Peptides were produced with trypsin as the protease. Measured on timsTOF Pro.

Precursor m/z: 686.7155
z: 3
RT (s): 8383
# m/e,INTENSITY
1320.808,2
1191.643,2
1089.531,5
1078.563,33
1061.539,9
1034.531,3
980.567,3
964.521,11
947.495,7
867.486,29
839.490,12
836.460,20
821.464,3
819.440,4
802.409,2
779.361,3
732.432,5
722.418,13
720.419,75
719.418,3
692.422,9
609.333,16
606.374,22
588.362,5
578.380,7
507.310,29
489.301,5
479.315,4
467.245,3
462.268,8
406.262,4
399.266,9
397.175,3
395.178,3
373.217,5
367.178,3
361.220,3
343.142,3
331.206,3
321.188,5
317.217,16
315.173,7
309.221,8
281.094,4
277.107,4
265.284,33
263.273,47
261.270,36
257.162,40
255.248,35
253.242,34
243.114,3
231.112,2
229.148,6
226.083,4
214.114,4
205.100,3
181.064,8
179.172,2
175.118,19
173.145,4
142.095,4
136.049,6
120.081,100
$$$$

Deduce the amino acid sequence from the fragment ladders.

Precursor (3+) at m/z 686.7155: neutral mass 2057.125 Da.

y ions in order from the C-terminus, measured from water plus a proton (19.018):
y1 175.118: +156.100 = R
y3 361.220: +186.102 = a gap, perhaps S + V
y4 462.268: +101.048 = T
y5 609.333: +147.065 = F
y6 722.418: +113.085 = L/I
y7 836.460: +114.042 = N
y8 964.521: +128.061 = Q
y9 1078.563: +114.042 = N
y10 1191.643: +113.080 = L/I
From: last y ion; to: whole peptide (MH+); difference: 866.49 = a gap (residues unknown)

b fragments, read from the N-terminus, starting with one proton (1.007):
b1 406.262: +405.255 = T with the terminal +304.21
b2 507.310: +101.048 = T
b3 606.374: +99.064 = V
b4 720.419: +114.045 = N
b5 867.486: +147.067 = F
b6 980.567: +113.081 = L/I

Reading, N- to C-terminus: (+304.21)-TTVNFLNQNLFT<gap 186.102>R (unresolved stretches are given as masses). Leu and Ile weigh the same, so both are written L.

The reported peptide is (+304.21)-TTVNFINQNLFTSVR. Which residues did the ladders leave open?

SV accounts for the 186.102 gap (calc. 186.100).
The whole peptide comes to 2057.123 Da, against 2057.125 measured.

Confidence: secure
Identified fragments: 120.081: F immonium; 175.118: y1+; 257.162: y2-NH3+; 361.220: y3+; 406.262: b1+; 462.268: y4+; 479.315: a2+; 489.301: b2-H2O+; 507.310: b2+; 578.380: a3+; 588.362: b3-H2O+; 606.374: b3+; 609.333: y5+; 692.422: a4+; 720.419: b4+; 722.418: y6+; 819.440: y7-NH3+; 836.460: y7+; 839.490: a5+; 867.486: b5+; 947.495: y8-NH3+; 964.521: y8+; 980.567: b6+; 1061.539: y9-NH3+; 1078.563: y9+; 1191.643: y10+